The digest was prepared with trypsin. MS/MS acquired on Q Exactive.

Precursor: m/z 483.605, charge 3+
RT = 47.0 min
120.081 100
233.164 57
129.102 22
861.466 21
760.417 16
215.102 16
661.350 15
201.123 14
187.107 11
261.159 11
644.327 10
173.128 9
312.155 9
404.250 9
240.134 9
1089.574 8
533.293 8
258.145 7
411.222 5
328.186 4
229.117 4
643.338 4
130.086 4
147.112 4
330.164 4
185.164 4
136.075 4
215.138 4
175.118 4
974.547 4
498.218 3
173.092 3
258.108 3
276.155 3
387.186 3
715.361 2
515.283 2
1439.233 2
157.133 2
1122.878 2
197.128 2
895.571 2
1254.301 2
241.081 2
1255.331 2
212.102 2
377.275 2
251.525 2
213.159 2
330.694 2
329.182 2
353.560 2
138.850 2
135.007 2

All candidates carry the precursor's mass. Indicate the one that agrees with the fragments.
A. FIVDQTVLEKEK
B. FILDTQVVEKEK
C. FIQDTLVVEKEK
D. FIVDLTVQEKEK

D, peptide FIVDLTVQEKEK. Matched b and y ions by option: 7 for A, 5 for B, 5 for C and 10 for D.

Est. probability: 99%
Fragment annotation:
F immonium: 120.081
y1-H2O+: 129.102
y1-NH3+: 130.086
y1+: 147.112
int TV-CO: 173.128
int IV-CO: 185.164
int VD-CO: 187.107
int LT-H2O: 197.128
int TV: 201.123
int IV: 213.159
int VD: 215.102
int LT: 215.138
int DL: 229.117
a2+: 233.164
int QE: 258.108
y2-H2O+: 258.145
b2+: 261.159
y2+: 276.155
int DLT-H2O: 312.155
int IVD: 328.186
int TVQ: 329.182
int DLT: 330.164
int EKE: 387.186
y3+: 404.250
y4-H2O+: 515.283
y4+: 533.293
y5-H2O+: 643.338
y5-NH3+: 644.327
y5+: 661.350
y6+: 760.417
y7+: 861.466
y8+: 974.547
y9+: 1089.574